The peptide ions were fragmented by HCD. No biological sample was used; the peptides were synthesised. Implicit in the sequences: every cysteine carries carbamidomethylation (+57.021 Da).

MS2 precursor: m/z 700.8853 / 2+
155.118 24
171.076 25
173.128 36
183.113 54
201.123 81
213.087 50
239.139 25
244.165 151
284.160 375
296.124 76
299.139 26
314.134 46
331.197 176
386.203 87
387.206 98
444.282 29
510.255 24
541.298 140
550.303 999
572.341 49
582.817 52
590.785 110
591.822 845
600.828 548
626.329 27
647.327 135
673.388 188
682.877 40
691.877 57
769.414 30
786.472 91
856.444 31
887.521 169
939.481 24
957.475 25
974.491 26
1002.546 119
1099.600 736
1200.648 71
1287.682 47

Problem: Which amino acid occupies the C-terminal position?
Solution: K, that is, lysine.

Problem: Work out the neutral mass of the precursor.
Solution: Neutral mass = 2 × (m/z − 1.00728) = 1399.756 Da.

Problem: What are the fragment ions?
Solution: 244.165 y2 +PK, 331.197 y3 +S, 444.282 y4 +I, 572.341 y5 +Q, 673.388 y6 +T, 786.472 y7 +L, 887.521 y8 +T, 1002.546 y9 +D, 1099.600 y10 +P, 550.303 y10++, 1200.648 y11 +T, 600.828 y11++, 1287.682 y12 +S, 201.123 b2 +LS, 541.298 y10-H2O++, 591.822 y11-H2O++, 183.113 b2-H2O, 284.160 b3-H2O, 939.481 b9-H2O, 173.128 a2, 691.877 precursor-H2O++, 213.087 int. PD, 296.124 int. TPD-H2O, 314.134 int. TPD

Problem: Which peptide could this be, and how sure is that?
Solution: LSTPDTLTQISPK (high)

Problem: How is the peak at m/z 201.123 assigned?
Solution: The annotation at m/z 201.123 is b2, which stands for the first 2 residues (LS), charge 1+.

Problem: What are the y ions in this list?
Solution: y2, y3, y4, y5, y6, y7, y8, y9, y10, y11 and y12.